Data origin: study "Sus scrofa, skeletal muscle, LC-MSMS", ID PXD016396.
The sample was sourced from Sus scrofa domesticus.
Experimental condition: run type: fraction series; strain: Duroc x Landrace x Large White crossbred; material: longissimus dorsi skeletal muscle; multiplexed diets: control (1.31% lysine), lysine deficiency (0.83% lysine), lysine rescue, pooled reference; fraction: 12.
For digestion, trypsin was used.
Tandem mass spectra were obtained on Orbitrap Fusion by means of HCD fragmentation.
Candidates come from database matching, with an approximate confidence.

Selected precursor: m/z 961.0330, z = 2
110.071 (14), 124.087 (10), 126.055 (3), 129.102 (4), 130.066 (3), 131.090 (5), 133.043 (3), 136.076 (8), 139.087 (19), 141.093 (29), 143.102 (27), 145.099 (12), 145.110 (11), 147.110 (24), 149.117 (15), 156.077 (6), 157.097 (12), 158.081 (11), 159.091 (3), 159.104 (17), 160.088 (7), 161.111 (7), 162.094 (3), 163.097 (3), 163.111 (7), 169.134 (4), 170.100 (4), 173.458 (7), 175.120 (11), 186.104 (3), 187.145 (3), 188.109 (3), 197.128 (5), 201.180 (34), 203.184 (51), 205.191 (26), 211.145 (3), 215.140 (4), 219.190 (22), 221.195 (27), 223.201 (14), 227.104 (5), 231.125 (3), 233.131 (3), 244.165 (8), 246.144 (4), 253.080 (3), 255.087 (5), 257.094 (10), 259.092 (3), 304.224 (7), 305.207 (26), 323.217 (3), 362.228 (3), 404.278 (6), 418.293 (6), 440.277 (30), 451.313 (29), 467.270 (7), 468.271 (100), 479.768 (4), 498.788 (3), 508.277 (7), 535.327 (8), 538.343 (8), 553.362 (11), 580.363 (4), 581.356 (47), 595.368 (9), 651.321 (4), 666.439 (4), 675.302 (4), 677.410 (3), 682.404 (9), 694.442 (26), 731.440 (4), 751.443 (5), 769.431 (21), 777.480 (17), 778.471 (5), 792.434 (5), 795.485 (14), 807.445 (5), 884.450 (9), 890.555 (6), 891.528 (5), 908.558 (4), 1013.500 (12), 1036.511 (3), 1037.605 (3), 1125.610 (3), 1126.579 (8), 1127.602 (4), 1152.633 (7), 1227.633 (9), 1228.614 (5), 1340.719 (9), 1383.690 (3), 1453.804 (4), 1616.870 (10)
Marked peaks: [(451.313, "y1"), (538.343, "y2"), (595.368, "y3"), (682.404, "y4"), (769.431, "y5"), (884.450, "y6"), (1013.500, "y7"), (1126.579, "y8"), (1227.633, "y9"), (1340.719, "y10"), (1453.804, "y11"), (468.271, "b1"), (581.356, "b2"), (694.442, "b3"), (795.485, "b4"), (908.558, "b5"), (1037.605, "b6"), (1152.633, "b7"), (777.480, "b4-H2O"), (890.555, "b5-H2O"), (440.277, "a1"), (553.362, "a2"), (666.439, "a3"), (136.076, "immonium Y")]
Call: [iTRAQ8plex]-YILTIEN[Deamidated]SSGSK[iTRAQ8plex]
Confidence: near certain
Other candidates: none
Modified residues: an iTRAQ 8-plex tag on the N-terminus, deamidation on N7 and an iTRAQ 8-plex tag on K12 | Matched intensity: 38% | Bonds covered: 11 of 11 | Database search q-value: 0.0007 | Neutral mass: 1920.051 Da